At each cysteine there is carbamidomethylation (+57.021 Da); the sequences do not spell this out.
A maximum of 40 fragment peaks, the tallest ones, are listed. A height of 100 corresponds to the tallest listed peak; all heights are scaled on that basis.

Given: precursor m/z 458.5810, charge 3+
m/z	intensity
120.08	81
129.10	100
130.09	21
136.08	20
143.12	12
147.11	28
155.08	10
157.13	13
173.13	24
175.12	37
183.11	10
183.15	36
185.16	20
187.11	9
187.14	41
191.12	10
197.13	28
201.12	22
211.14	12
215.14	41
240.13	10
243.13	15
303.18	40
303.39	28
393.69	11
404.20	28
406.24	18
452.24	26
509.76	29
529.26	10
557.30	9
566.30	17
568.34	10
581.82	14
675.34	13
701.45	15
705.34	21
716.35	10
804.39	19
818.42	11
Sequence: ELLTLEEKDQR
Est. probability: 99%
PTMs: none; Molecular formula: C58H100N16O22; Intensity explained: 25%; Backbone bonds with an ion: 6 of 10; Protein's organism: Stylophora pistillata
Matched peaks:
mz,ion
175.12,y1
303.18,y2
675.34,y5
804.39,y6
509.76,y8²⁺
566.30,y9²⁺
243.13,b2
393.69,y6-H2O²⁺
557.30,y9-H2O²⁺
215.14,a2

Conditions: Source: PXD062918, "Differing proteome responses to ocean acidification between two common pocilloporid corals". Organism: Stylophora pistillata. Sample details: material: whole body tissue; treatment: seawater pCO2 ~480 ppm (control); time: 62 days; medium: seawater at 28 C; method: Q Exactive HF, label-free. Enzymatic digestion was performed using trypsin. Tandem mass spectra were obtained by HCD.